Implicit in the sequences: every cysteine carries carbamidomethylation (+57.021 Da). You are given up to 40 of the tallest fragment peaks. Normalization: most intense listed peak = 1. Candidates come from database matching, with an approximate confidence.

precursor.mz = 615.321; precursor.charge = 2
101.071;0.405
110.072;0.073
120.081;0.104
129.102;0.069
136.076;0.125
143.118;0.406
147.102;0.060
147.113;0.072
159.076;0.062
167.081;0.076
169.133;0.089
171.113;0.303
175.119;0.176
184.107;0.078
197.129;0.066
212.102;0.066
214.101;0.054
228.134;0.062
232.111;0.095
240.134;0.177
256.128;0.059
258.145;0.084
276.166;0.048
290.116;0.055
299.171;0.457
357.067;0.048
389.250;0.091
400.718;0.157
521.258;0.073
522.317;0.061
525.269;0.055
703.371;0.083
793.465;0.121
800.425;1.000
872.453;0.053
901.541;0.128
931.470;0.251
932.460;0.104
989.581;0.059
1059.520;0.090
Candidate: AVQMPNAEITR
Match confidence: 0.99
Alternatives: nothing close
PTMs: none | Matched intensity: 67% | Bond coverage: 7 of 10 | Measured neutral mass: 1228.627 Da | Peptide ends: one end was not made by the enzyme
Ions assigned: [(175.119, "y1+"), (276.166, "y2+"), (389.250, "y3+"), (703.371, "y6+"), (800.425, "y7+"), (400.718, "y7++"), (931.470, "y8+"), (1059.520, "y9+"), (171.113, "b2+"), (299.171, "b3+"), (521.258, "y9-H2O++"), (143.118, "a2+"), (184.107, "internal-PN-CO"), (212.102, "internal-PN"), (228.134, "internal-VQ"), (525.269, "internal-PNAEI"), (101.071, "Imm-Q")]

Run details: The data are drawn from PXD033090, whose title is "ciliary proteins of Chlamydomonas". Organism(s): Chlamydomonas reinhardtii. Digest: trypsin. The fragmentation method was HCD, and the measurements were made on Q Exactive HF.